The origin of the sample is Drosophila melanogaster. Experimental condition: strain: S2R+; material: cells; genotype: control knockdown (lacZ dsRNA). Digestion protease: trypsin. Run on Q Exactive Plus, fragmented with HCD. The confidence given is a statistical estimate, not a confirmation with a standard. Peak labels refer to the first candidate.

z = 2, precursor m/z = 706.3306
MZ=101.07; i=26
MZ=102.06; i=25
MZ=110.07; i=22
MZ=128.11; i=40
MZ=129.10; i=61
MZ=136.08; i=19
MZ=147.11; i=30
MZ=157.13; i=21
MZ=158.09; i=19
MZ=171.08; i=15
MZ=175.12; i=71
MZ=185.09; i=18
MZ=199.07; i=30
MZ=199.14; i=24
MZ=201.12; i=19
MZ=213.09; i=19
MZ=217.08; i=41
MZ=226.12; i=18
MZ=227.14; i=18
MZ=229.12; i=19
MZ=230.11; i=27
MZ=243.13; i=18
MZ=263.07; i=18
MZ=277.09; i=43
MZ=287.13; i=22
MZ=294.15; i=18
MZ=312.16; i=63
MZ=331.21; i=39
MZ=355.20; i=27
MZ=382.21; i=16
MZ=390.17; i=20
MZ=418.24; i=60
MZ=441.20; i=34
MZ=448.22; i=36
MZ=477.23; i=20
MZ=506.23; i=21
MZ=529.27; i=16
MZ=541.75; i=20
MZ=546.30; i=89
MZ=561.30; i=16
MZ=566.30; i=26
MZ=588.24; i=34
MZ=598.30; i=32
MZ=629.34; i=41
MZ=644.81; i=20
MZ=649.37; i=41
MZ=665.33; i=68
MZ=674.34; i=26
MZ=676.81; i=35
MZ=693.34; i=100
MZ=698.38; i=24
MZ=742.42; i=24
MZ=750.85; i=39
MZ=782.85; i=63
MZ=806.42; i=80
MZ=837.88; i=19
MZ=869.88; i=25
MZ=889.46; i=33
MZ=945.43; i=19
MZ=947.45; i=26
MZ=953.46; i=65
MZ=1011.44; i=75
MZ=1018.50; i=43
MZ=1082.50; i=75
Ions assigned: 101.07 (imm. Q) | 102.06 (a1) | 158.09 (y1-17) | 175.12 (y1) | 199.07 (b2-18) | 201.12 (int(SI)) | 217.08 (b2) | 243.13 (int(IE)) | 277.09 (int(EM[Oxidation])) | 312.16 (b3-18) | 331.21 (y3) | 390.17 (int(IEM[Oxidation])) | 418.24 (y4) | 441.20 (b4-18) | 477.23 (y8^2+) | 529.27 (y5-17) | 541.75 (y9^2+) | 546.30 (y5) | 566.30 (y10-64^2+) | 588.24 (b5-18) | 598.30 (y10^2+) | 629.34 (y6-64) | 674.34 (precursor-64^2+) | 693.34 (y6) | 742.42 (y7-64) | 806.42 (y7) | 889.46 (y8-64) | 953.46 (y8) | 1018.50 (y9-64) | 1082.50 (y9)
Peptide candidates:
1) ESIEM[Oxidation]LM[Oxidation]QSGVR (almost certain)
Modifications: oxidation on M5 and oxidation on M7
Bond coverage: 9 of 11
Precursor neutral mass: 1410.647 Da